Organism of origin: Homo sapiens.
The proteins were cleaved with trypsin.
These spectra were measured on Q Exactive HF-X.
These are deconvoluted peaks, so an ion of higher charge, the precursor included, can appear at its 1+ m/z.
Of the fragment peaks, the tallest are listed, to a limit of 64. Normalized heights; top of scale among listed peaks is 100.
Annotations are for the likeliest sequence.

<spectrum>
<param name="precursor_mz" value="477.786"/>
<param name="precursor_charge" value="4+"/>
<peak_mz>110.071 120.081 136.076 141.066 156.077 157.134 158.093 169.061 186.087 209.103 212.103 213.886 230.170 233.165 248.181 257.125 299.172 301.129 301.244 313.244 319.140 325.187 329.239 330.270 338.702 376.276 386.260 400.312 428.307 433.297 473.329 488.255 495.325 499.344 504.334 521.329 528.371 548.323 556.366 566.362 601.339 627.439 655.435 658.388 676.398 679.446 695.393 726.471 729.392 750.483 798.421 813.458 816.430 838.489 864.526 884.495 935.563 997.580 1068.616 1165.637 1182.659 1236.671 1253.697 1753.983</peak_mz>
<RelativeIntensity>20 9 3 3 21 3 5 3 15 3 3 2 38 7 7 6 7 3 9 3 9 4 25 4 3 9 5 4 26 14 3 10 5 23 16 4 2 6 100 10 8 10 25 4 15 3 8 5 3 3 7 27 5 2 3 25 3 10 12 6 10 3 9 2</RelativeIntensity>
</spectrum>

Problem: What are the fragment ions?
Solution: y1 156.077; y2 319.140; y3 676.398; y3++ 338.702; y4 813.458; y5 884.495; y6 997.580; y7 1068.616; y8 1182.659; y9 1253.697; b1 329.239; b2 428.307; b3 499.344; b4 556.366; b5 655.435; b6 726.471; y2-H2O 301.129; y3-H2O 658.388; y8-NH3 1165.637; y9-NH3 1236.671; a1 301.244; a2 400.312; a4 528.371; a5 627.439; AN-CO internal 158.093; AN internal 186.087; AH internal 209.103; ANA internal 257.125; NAL internal 299.172; HK(tmt) internal 495.325; K(tmt)Y internal 521.329; AHK(tmt) internal 566.362; LAHK(tmt) internal 679.446; Imm-H 110.071; Imm-Y 136.076; cleaved tag 230.170

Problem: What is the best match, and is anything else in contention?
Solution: (tmt)-VVAGVANALAHK(tmt)YH, probability 0.99

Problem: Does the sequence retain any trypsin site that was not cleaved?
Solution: Missed cleavages: 1; C-terminal to K12.

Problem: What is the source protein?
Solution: Hemoglobin subunit delta (HBD, P02042), residues 134 to 147; the same sequence is also encoded elsewhere (other genes: 1).

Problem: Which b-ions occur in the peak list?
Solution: b1, b2, b3, b4, b5 and b6.

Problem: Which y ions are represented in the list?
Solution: y1, y2, y3, y4, y5, y6, y7, y8 and y9.